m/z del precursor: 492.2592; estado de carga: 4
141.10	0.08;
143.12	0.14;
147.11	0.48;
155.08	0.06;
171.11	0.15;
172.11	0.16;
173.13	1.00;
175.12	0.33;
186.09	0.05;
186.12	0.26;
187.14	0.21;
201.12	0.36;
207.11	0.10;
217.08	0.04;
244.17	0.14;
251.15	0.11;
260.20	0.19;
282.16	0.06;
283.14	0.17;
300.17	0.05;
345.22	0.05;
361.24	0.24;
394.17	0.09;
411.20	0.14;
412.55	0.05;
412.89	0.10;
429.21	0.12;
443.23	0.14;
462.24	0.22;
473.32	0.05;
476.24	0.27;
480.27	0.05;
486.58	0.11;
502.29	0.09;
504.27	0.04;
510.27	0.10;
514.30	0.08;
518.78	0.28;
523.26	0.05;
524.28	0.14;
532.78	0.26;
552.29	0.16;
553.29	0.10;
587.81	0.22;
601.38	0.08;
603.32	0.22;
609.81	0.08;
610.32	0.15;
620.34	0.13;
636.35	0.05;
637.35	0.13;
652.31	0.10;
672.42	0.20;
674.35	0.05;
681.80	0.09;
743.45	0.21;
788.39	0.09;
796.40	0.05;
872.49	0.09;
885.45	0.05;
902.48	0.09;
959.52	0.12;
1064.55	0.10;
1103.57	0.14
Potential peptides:
* GGGKEEKQHLPGQQMTLK (prob. 0.99)
PTMs: none | Chemical formula: C83H140N26O27S | Backbone bonds with an ion: 9 of 17 | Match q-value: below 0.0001 | Protein: Complement C3 (C3, A0A9L0RG95) | Species: Equus caballus | Measured neutral mass: 1965.008 Da | Order not fixed by the main ion series: G1-K4, E6-H9, P11-G12, Q14-M15
What each peak is:
141.10	0.08 = unknown;
143.12	0.14 = unknown;
147.11	0.48 = y1;
155.08	0.06 = unknown;
171.11	0.15 = unknown;
172.11	0.16 = unknown;
173.13	1.00 = unknown;
175.12	0.33 = unknown;
186.09	0.05 = unknown;
186.12	0.26 = unknown;
187.14	0.21 = unknown;
201.12	0.36 = unknown;
207.11	0.10 = unknown;
217.08	0.04 = unknown;
244.17	0.14 = unknown;
251.15	0.11 = unknown;
260.20	0.19 = y2;
282.16	0.06 = b4-H2O;
283.14	0.17 = b4-NH3;
300.17	0.05 = b4;
345.22	0.05 = unknown;
361.24	0.24 = y3;
394.17	0.09 = unknown;
411.20	0.14 = b5-H2O;
412.55	0.05 = unknown;
412.89	0.10 = unknown;
429.21	0.12 = b5;
443.23	0.14 = y8-NH3++;
462.24	0.22 = unknown;
473.32	0.05 = unknown;
476.24	0.27 = b9++;
480.27	0.05 = unknown;
486.58	0.11 = unknown;
502.29	0.09 = unknown;
504.27	0.04 = unknown;
510.27	0.10 = unknown;
514.30	0.08 = unknown;
518.78	0.28 = unknown;
523.26	0.05 = int. EKQH;
524.28	0.14 = unknown;
532.78	0.26 = b10++;
552.29	0.16 = unknown;
553.29	0.10 = unknown;
587.81	0.22 = unknown;
601.38	0.08 = unknown;
603.32	0.22 = y5-NH3;
609.81	0.08 = b12++;
610.32	0.15 = unknown;
620.34	0.13 = y5;
636.35	0.05 = unknown;
637.35	0.13 = unknown;
652.31	0.10 = unknown;
672.42	0.20 = unknown;
674.35	0.05 = unknown;
681.80	0.09 = unknown;
743.45	0.21 = unknown;
788.39	0.09 = y7-NH3;
796.40	0.05 = b8-H2O;
872.49	0.09 = unknown;
885.45	0.05 = y8-NH3;
902.48	0.09 = y8;
959.52	0.12 = unknown;
1064.55	0.10 = b10;
1103.57	0.14 = unknown
Apparently also in the isolation window: TVVAGSSEAAQKAVR [z=3] - y1 = 175.12, b2 = 201.12, y3 = 345.22, y4 = 473.32, y6 = 672.42, y7 = 743.45, y8 = 872.49, y9 = 959.52, y11 = 1103.57

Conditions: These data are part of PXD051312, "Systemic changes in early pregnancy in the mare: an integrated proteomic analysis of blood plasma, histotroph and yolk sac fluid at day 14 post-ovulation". The sample is from Equus caballus. Enzyme: trypsin. Tandem mass spectra were obtained by HCD.